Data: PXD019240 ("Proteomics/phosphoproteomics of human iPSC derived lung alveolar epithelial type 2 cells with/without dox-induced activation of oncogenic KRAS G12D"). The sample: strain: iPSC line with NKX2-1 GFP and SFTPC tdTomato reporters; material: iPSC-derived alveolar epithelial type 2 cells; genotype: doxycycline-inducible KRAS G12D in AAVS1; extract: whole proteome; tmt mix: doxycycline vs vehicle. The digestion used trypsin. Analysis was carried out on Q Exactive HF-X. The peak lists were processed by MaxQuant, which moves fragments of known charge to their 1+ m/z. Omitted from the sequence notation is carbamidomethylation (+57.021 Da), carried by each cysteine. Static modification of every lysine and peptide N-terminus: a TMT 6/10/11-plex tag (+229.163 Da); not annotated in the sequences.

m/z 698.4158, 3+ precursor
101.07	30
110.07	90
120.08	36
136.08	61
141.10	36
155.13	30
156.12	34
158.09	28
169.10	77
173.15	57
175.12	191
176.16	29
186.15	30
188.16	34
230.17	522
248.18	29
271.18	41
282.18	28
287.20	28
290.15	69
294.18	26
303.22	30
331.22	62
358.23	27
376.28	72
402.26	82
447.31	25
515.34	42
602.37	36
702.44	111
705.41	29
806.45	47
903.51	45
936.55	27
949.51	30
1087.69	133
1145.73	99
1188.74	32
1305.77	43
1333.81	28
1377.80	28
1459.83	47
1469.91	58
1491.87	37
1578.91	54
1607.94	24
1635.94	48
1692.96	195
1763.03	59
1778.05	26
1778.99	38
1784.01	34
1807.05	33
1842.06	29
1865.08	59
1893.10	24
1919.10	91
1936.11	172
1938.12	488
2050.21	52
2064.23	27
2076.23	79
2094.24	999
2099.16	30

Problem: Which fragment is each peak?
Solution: y(1) +R at 175.12; y(10) at 1305.77; y(12) +SV at 1491.87; y(13) +S at 1578.91; y(15) +AL at 1763.03; b(1) +T at 331.22; b(2) +A at 402.26; b(3) +L at 515.34; b(4) +S at 602.37; b(7) +SVK at 1145.73; b(9) +TS at 1333.81; b(12) +SSQ at 1635.94; b(13) +G at 1692.96; y(1)-NH3 at 158.09; y(2)-NH3 at 271.18; a(1) at 303.22; a(12) at 1607.94; immonium Q at 101.07; whole tag at 230.17

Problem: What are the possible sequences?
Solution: TALSSVKTSSSQGIIR
ID confidence: 99%
Not ruled out: nothing close